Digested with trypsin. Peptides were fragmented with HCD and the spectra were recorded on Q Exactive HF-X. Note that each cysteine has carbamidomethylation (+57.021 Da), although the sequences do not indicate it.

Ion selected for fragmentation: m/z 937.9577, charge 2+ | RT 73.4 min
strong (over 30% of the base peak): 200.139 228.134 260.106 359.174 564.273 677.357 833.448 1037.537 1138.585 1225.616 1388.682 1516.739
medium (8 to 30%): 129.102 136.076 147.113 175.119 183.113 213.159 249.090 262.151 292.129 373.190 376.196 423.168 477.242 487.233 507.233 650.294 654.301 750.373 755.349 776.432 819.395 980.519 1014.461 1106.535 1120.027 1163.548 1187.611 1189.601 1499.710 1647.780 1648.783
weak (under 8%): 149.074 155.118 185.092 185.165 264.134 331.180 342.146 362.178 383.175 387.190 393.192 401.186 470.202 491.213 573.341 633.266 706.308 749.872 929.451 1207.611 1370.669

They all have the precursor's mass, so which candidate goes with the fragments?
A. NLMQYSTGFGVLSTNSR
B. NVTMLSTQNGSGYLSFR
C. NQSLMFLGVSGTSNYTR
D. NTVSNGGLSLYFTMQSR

Option A: NLMQYSTGFGVLSTNSR.

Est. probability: 0.99
Marked peaks: 136.076 -> imm(Y), 175.119 -> y1, 185.165 -> int VL-CO, 200.139 -> a2, 213.159 -> int VL, 228.134 -> b2, 260.106 -> int MQ, 262.151 -> y2, 264.134 -> int QY-CO, 292.129 -> int QY, 331.180 -> a3, 342.146 -> b3-NH3, 359.174 -> b3, 373.190 -> int LMQ, 376.196 -> y3, 423.168 -> int MQY, 477.242 -> y4, 487.233 -> b4, 564.273 -> y5, 633.266 -> b5-NH3, 650.294 -> b5, 677.357 -> y6, 749.872 -> y14-H2O++, 750.373 -> y14-H2O++ isotope, 776.432 -> y7, 833.448 -> y8, 929.451 -> p-NH3++, 980.519 -> y9, 1037.537 -> y10, 1138.585 -> y11, 1207.611 -> y12-H2O, 1225.616 -> y12, 1370.669 -> y13-H2O, 1388.682 -> y13, 1499.710 -> b14, 1516.739 -> y14, 1647.780 -> y15, 1648.783 -> y15 isotope